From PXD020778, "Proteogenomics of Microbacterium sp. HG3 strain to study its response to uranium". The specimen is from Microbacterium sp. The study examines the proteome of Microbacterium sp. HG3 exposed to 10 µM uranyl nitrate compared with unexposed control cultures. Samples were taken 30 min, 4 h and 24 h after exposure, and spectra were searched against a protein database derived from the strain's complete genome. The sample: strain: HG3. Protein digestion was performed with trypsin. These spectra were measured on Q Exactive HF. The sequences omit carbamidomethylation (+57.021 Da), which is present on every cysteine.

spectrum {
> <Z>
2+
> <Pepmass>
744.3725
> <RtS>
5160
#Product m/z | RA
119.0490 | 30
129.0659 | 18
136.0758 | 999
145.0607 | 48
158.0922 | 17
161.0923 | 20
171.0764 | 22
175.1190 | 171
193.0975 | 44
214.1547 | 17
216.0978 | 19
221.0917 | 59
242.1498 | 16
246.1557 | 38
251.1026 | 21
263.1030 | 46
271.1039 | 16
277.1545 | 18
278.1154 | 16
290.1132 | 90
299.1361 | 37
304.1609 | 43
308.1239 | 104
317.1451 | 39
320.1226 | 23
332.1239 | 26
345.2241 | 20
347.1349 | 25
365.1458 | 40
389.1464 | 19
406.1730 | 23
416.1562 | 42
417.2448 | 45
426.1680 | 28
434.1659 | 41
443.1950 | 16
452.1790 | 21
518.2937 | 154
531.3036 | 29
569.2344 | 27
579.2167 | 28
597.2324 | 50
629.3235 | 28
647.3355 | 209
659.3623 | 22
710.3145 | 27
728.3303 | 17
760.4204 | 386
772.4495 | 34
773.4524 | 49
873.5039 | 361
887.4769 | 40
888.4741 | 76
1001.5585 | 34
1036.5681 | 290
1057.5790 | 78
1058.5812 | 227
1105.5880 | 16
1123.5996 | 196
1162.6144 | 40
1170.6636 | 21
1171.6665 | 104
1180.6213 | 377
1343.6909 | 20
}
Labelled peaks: 175.12 [y1 +R], 304.16 [y2 +E], 417.24 [y3 +L], 518.29 [y4 +T], 647.34 [y5 +E], 760.42 [y6 +L], 873.50 [y7 +L], 1036.57 [y8 +Y], 1123.60 [y9 +S], 1180.62 [y10 +G], 1343.69 [y11 +Y], 145.06 [b2 +SG], 308.12 [b3 +Y], 365.15 [b4 +G], 452.18 [b5 +S], 728.33 [b7 +YL], 158.09 [y1-NH3], 629.32 [y5-H2O], 1105.59 [y9-H2O], 1162.61 [y10-H2O], 290.11 [b3-H2O], 347.13 [b4-H2O], 434.17 [b5-H2O], 597.23 [b6-H2O], 710.31 [b7-H2O], 193.10 [internal GY-CO], 221.09 [internal GY], 251.10 [internal SY], 277.15 [internal YL], 278.12 [internal GYG], 136.08 [Imm-Y]
Peptide: SGYGSYLLETLER, 0.99
Mass error: +0.0 ppm